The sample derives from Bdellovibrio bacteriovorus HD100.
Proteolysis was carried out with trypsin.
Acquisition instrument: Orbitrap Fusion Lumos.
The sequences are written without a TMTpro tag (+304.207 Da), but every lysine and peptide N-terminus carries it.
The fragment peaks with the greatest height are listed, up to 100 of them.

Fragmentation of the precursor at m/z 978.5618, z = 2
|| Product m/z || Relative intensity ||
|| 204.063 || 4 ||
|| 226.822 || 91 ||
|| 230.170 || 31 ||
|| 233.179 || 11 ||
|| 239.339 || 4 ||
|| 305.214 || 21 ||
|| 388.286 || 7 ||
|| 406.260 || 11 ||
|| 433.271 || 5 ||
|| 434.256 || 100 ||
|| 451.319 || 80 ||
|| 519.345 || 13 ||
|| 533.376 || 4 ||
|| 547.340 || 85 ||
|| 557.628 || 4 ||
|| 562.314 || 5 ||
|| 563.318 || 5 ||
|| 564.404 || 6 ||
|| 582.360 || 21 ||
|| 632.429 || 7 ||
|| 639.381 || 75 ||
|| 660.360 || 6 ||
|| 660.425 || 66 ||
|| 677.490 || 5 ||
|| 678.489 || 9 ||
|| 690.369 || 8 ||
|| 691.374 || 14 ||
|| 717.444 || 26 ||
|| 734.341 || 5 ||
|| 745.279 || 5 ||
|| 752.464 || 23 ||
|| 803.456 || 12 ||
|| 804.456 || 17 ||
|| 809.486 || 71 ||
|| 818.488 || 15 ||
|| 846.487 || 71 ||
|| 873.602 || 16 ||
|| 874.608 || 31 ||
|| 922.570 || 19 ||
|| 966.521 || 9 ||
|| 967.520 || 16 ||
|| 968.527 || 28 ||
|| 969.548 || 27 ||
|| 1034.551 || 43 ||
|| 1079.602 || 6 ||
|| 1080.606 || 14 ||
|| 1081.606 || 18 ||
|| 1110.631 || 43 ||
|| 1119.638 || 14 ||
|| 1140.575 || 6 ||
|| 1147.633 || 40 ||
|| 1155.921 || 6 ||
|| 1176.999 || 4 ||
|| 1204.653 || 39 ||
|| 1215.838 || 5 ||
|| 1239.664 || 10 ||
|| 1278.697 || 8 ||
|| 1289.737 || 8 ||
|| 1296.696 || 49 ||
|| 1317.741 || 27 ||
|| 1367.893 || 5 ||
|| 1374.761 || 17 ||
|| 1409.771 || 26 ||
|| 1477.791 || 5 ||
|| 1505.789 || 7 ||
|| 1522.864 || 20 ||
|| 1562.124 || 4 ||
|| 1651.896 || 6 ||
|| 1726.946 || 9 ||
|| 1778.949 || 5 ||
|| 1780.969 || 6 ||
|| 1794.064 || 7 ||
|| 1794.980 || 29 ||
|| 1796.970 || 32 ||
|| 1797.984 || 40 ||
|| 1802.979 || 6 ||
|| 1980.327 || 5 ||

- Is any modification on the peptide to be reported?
  No, there is none to report.

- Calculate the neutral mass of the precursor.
  Computed: 1955.109 Da. Method: (m/z − 1.00728) × 2.

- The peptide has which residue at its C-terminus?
  That is lysine (K).

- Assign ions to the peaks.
  y1 at 451.319; y2 at 582.360; y3 at 639.381; y4 at 752.464; y5 at 809.486; y6 at 922.570; y8 at 1110.631; y9 at 1239.664; y10 at 1296.696; y11 at 1409.771; y12 at 1522.864; b1 at 434.256; b2 at 547.340; b3 at 660.425; b4 at 717.444; b5 at 846.487; b7 at 1034.551; b8 at 1147.633; b9 at 1204.653; b10 at 1317.741; b11 at 1374.761; b12 at 1505.789; a1 at 406.260; a2 at 519.345; a3 at 632.429; a5 at 818.488; a8 at 1119.638; a10 at 1289.737; precursor-H2O(2+) at 969.548; whole tag at 305.214

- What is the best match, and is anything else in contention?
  {"EILGEMGLGLGMK": "near certain"}

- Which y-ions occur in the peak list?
  y1, y2, y3, y4, y5, y6, y8, y9, y10, y11 and y12.

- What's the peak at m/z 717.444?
  The ion b4 gives the peak at m/z 717.444; it corresponds to the first 4 residues (EILG), charge 1+.